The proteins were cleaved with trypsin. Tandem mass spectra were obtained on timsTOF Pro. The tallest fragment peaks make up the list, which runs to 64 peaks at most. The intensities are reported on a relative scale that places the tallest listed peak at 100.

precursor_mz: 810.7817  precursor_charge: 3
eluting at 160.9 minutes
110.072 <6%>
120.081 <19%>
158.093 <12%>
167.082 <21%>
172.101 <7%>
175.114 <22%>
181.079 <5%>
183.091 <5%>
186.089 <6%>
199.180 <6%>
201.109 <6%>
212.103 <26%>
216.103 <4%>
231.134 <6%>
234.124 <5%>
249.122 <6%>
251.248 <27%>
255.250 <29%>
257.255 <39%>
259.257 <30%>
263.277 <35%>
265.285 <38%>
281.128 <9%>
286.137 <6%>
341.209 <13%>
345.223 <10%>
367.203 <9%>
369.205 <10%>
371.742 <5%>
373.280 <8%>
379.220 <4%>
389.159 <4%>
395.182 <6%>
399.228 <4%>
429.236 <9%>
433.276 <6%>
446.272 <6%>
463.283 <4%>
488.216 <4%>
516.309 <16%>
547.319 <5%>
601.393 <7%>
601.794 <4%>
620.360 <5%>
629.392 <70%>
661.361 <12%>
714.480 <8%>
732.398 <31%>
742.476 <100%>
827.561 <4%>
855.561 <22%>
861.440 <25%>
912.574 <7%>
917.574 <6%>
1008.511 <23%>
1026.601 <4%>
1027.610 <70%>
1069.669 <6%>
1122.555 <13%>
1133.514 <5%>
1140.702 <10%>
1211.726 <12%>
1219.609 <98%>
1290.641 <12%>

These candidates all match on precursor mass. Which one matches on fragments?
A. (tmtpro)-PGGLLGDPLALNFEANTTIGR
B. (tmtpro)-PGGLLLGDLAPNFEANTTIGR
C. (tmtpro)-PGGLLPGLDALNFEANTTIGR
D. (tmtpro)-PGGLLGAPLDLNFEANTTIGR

Answer: B
Ion matches (b and y): 11 for A, 18 for B, 11 for C and 11 for D.

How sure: 0.99
Peak identities: y3 (345.223); y4 (446.272); y5 (547.319); y6 (661.361); y7 (732.398); y8 (861.440); y9 (1008.511); y10 (1122.555); y11 (1219.609); y12 (1290.641); b3 (516.309); b4 (629.392); b5 (742.476); b6 (855.561); b7 (912.574); b8 (1027.610); b9 (1140.702); b10 (1211.726); y1-NH3 (158.093); y11-NH3(2+) (601.794); a5 (714.480); a6 (827.561); internal-AN (186.089); internal-PN (212.103); internal-LGD (286.137); internal-PNFE (488.216); F immonium (120.081)